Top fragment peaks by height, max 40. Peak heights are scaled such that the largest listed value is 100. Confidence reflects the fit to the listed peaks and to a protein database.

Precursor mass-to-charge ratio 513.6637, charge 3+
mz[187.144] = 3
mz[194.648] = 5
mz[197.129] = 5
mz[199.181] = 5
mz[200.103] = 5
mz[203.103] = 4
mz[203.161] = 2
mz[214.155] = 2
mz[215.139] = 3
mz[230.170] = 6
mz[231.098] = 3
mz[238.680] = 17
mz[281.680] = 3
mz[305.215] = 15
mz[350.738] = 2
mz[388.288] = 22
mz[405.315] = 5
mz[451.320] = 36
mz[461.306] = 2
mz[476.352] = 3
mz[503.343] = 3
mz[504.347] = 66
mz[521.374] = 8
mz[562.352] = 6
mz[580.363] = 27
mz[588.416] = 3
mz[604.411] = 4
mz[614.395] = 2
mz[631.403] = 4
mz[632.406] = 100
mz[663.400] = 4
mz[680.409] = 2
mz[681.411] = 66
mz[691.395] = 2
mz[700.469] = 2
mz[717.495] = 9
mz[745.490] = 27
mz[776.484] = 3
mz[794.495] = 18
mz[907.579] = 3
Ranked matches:
* K(tmtpro)AQIITEK(tmtpro), 95%
Matched intensity: 83%
Protein match: Reticulon-4 (Rtn4, Q9JK11)
Location: 479-486
Organism: Rattus norvegicus
Order not fixed by the main ion series: K1-A2
Assigned peaks: y1 451.32, y2 580.36, y3 681.41, y4 794.50, y5 907.58, b2 504.35, b3 632.41, b4 745.49, y2-H2O 562.35, y2-H2O++ 281.68, y3-H2O 663.40, y4-H2O 776.48, b3-H2O 614.40, a1 405.32, a2 476.35, a3 604.41, a4 717.50, IT-CO internal 187.14, IT-H2O internal 197.13, AQ internal 200.10, TE-CO internal 203.10, IT internal 215.14, TE internal 231.10, cleaved tag 305.22

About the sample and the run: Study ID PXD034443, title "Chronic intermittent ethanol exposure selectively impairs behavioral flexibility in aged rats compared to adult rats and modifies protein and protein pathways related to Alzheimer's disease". The sample was prepared from Rattus norvegicus. Recorded for this sample: material: hippocampus; time: young adult (8 weeks old at start); tmt mix: ethanol gavage and water gavage rats; fraction: 4. Enzyme: trypsin. Data were collected on Q Exactive HF.